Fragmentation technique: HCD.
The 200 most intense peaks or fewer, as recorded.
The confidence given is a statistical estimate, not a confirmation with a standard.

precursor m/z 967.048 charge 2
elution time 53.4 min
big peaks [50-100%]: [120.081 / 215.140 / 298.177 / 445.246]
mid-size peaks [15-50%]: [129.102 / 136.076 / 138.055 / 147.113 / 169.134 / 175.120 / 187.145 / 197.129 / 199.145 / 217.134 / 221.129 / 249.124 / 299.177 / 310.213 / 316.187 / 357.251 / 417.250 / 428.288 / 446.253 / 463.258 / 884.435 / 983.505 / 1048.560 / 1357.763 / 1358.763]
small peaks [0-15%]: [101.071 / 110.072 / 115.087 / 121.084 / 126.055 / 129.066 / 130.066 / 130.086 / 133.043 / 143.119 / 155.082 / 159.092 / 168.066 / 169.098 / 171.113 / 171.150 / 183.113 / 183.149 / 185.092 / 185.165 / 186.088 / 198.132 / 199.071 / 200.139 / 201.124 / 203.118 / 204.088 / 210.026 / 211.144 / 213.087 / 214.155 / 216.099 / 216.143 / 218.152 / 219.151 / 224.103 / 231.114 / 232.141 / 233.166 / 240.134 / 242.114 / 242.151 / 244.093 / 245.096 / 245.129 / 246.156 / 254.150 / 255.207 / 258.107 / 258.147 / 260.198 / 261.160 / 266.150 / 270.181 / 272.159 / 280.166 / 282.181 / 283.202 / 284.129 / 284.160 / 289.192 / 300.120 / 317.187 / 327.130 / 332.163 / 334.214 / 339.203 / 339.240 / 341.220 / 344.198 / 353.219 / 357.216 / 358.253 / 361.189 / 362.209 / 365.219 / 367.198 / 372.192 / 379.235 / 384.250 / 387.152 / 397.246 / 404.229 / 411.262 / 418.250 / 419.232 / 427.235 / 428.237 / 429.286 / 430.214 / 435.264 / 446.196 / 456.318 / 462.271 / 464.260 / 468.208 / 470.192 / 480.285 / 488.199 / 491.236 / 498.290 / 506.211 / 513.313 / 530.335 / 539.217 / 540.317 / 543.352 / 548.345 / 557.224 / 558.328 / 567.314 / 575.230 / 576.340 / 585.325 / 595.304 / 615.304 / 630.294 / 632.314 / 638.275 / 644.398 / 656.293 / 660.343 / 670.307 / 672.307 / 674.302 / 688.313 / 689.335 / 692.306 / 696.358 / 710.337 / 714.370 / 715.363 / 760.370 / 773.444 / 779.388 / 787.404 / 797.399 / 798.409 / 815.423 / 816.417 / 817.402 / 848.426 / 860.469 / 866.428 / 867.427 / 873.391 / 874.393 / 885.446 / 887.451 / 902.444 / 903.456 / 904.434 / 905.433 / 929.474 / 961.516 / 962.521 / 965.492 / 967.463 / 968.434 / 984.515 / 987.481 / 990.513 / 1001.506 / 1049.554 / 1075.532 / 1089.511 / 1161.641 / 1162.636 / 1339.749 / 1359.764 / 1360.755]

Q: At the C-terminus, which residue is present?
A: K = lysine.

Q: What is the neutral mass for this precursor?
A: Using (m/z − 1.00728) × 2, the mass is 1932.081 Da.

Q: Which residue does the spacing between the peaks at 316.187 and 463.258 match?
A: The difference is 147.071, which corresponds to phenylalanine (F), residue mass 147.068.

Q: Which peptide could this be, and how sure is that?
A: TLTFIPVISTSETSVPLK
Est. probability: 99%
Runners-up: nothing close

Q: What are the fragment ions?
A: 147.113 y1; 260.198 y2; 357.251 y3; 456.318 y4; 543.352 y5; 644.398 y6; 773.444 y7; 860.469 y8; 961.516 y9; 1048.560 y10; 1161.641 y11; 1357.763 y13; 215.140 b2; 316.187 b3; 463.258 b4; 576.340 b5; 129.102 y1-H2O; 130.086 y1-NH3; 339.240 y3-H2O; 1339.749 y13-H2O; 197.129 b2-H2O; 298.177 b3-H2O; 445.246 b4-H2O; 558.328 b5-H2O; 187.145 a2; 435.264 a4; 548.345 a5; 183.113 internal IS-H2O; 183.149 internal IP-CO; 201.124 internal IS; 211.144 internal IP; 221.129 internal TF-CO; 231.114 internal TF-H2O; 233.166 internal FI-CO; 249.124 internal TF; 261.160 internal FI; 266.150 internal SVP-H2O; 284.160 internal SVP; 310.213 internal IPV; 344.198 internal LTF-H2O; 362.209 internal LTF; 397.246 internal PVIS; 498.290 internal PVIST; 585.325 internal PVISTS; 120.081 imm. F; 121.084 imm. F M+1; 198.132 b2-H2O M+1; 216.143 b2 M+1; 299.177 b3-H2O M+1; 317.187 b3 M+1; 358.253 y3 M+1; 446.253 b4-H2O M+1; 464.260 b4 M+1; 962.521 y9 M+1; 1049.554 y10 M+1; 1162.636 y11 M+1; 1358.763 y13 M+1; 1359.764 y13 M+2

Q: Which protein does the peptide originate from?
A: Schlafen-like protein 1 (SLFNL1, Q499Z3), residues 302 to 319.

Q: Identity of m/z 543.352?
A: The peak at m/z 543.352 comes from y5, that is, the last 5 residues (SVPLK), charge 1+.